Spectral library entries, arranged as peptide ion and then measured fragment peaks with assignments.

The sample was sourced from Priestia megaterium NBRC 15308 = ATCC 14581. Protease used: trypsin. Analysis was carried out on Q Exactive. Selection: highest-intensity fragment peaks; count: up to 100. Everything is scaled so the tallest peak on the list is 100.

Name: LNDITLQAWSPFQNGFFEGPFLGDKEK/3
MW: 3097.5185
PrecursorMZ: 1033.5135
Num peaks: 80
215.139 13 internal IT
215.304 3
217.133 17 internal PF-CO
223.388 3
225.123 3
228.133 29 b2
229.117 5 internal DI
230.077 21 internal ND
237.195 3
240.132 8
242.149 10 internal LQ
245.128 12 internal PF
258.145 7 y2-H2O
265.192 7
276.156 8 y2
298.139 9
302.150 7 internal GPF
310.211 9
312.154 11 internal DIT-H2O
325.150 9 b3-H2O
325.188 7
326.134 14 b3-NH3
330.166 8 internal DIT
332.157 6 internal SPF
343.161 100 b3
373.187 22 internal PFQ
384.164 4
386.238 10 y3-H2O
404.250 19 y3
409.171 18
411.224 16
412.180 4
414.235 11 internal TLQA
426.199 15
428.249 8
430.184 8
444.208 3 internal NDIT
456.187 5
487.231 4 internal PFQN
491.505 3
512.272 3
522.255 11
530.260 3 internal PFLGD
532.213 3
539.276 20 b5-H2O
558.284 5 y5-H2O
576.299 33 y5
646.295 3
646.815 3
653.346 3 b6-NH3
658.363 3
689.382 12 y6
793.393 3
826.414 4
836.450 5 y7
844.420 4
848.421 4
848.907 5
864.695 3
869.780 3
927.294 3
933.506 16 y8
956.459 3
967.434 3
972.498 10 y9-H2O
990.527 65 y9
992.498 8
1023.000 4
1101.545 12 y10-H2O
1119.562 16 y10
1266.641 14 y11
1413.678 5 y12
1414.714 3
1470.725 27 y13
1567.731 6 y14-NH3
1584.775 4 y14
1585.760 12
1694.782 4
1956.938 35 y17
1958.983 6
Conf.: very high